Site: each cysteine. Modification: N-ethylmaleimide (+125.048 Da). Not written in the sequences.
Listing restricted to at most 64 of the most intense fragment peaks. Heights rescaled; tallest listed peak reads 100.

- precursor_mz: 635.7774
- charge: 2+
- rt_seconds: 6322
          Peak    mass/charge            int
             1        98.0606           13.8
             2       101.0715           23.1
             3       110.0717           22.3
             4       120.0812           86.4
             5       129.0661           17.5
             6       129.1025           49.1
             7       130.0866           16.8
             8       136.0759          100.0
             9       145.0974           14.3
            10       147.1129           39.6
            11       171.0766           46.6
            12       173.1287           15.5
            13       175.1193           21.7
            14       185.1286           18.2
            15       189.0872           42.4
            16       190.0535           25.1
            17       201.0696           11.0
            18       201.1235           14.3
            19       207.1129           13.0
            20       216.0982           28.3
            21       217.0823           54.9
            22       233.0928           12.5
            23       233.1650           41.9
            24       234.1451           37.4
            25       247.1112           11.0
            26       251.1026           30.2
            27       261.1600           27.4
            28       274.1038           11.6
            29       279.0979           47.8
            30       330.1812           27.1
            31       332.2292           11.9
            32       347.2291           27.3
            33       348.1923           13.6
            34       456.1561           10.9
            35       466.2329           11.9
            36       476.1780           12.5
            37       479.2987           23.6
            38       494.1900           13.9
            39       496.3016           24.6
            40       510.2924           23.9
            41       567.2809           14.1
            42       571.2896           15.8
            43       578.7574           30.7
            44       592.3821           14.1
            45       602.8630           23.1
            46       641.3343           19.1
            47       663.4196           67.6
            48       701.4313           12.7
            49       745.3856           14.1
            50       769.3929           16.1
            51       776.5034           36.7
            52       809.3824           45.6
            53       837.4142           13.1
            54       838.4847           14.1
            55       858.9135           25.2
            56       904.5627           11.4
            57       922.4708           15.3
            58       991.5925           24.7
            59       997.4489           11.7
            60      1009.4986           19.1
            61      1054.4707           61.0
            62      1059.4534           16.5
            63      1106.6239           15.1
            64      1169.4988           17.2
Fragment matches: 101.0715 (imm. Q); 129.1025 (y1-H2O); 130.0866 (y1-NH3); 136.0759 (imm. Y); 147.1129 (y1); 189.0872 (a2); 217.0823 (b2); 234.1451 (y2); 274.1038 (b3); 347.2291 (y3); 510.2924 (y4); 641.3343 (y5); 769.3929 (y6); 997.4489 (y7); 1054.4707 (y8); 1169.4988 (y9)
Best hit: TDGCQMYLSK
Confidence: 0.99
Modified residues: only the fixed ones; Chemical formula: C53H83N13O19S2; Mass error: +2.6 ppm; Explained intensity: 33%; Cleavages seen: 9 of 9; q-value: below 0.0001; Taxon: Drosophila melanogaster; Residues the ladder does not order: none
Likely co-fragmented peptide: YDSQIAIFGKK [z=2] - 279.0979 (b2); 332.2292 (y3); 479.2987 (y4); 494.1900 (b4); 592.3821 (y5); 663.4196 (y6); 776.5034 (y7); 904.5627 (y8); 991.5925 (y9); 1106.6239 (y10)

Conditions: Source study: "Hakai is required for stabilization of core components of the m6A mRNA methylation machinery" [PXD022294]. The biological source of the sample is Drosophila melanogaster. Protease used: trypsin. The instrument was Q Exactive Plus, and the fragmentation method was HCD.